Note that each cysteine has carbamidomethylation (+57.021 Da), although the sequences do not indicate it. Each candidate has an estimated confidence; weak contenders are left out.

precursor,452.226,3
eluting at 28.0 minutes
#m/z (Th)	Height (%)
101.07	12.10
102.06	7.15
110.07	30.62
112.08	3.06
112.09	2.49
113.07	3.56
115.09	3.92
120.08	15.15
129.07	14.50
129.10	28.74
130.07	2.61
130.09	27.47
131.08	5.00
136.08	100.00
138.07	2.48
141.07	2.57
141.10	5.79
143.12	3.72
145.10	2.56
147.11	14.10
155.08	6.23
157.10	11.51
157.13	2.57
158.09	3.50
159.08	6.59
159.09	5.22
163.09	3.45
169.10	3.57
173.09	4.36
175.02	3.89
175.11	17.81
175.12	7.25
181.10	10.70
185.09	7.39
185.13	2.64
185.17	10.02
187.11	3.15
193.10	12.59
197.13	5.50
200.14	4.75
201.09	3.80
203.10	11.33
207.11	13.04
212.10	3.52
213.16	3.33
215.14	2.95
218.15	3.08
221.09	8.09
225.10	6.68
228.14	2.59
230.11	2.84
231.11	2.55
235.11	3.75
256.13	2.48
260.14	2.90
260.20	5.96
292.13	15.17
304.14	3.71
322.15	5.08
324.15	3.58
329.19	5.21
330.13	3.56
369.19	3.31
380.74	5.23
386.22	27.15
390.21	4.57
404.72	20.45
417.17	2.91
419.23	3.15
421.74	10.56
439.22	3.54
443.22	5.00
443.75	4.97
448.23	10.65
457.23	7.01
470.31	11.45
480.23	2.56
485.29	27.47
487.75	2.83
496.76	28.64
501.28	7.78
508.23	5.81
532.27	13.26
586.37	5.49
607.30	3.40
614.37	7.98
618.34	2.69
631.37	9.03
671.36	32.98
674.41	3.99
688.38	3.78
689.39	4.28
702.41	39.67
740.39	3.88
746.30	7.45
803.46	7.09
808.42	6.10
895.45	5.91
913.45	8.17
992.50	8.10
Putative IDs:
1) AGYAPSHWVGPGR - 0.99
Elemental formula: C62H87N19O16; Calculated monoisotopic mass: 1353.6578 Da; Precursor neutral mass: 1353.656 Da
Annotation:
immonium Y 136.08
y(6) 671.36
immonium H 110.07
int VG-CO 129.10
y(9) 2+ 496.76
y(5) 485.29
y(4) 386.22
y(7) 2+ 404.72
b(3) 292.13
b(2) 129.07
y(10) 2+ 532.27
int YA-CO 207.11
int GY-CO 193.10
a(2) 101.07
int VG 157.10
y(8) 2+ 448.23
y(9) 992.50
int GY 221.09
int PS 185.09
y(1) 175.12
int SH 225.10
int GP 155.08
y(7) 808.42
y(8) 895.45
int PSHW 508.23
int AP-CO 141.10
immonium W 159.09
y(3) 329.19
int PSH 322.15
int YA 235.11
int PSH-H2O 304.14
int HW 324.15
int AP 169.10
int GPG 212.10
y(1)-NH3 158.09
int PSHWV 607.30
y(4)-NH3 369.19
y(9)-H2O 2+ 487.75
immonium R-NH3 112.09
int APS 256.13

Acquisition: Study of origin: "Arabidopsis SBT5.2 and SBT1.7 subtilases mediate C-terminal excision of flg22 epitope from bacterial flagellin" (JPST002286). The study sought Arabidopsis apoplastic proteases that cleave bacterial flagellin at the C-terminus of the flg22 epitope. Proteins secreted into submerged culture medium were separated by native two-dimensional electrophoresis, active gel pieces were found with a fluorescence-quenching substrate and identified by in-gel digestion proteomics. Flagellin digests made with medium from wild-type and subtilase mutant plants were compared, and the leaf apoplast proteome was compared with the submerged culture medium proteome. Experimental condition: organism: Arabidopsis thaliana; strain: Columbia; material: submerged culture medium; genotype: wild type; medium: B5 liquid medium with 1% sucrose; extract: Lys-C/trypsin digest. Proteins were digested with trypsin. Recorded with HCD fragmentation (instrument: Q Exactive).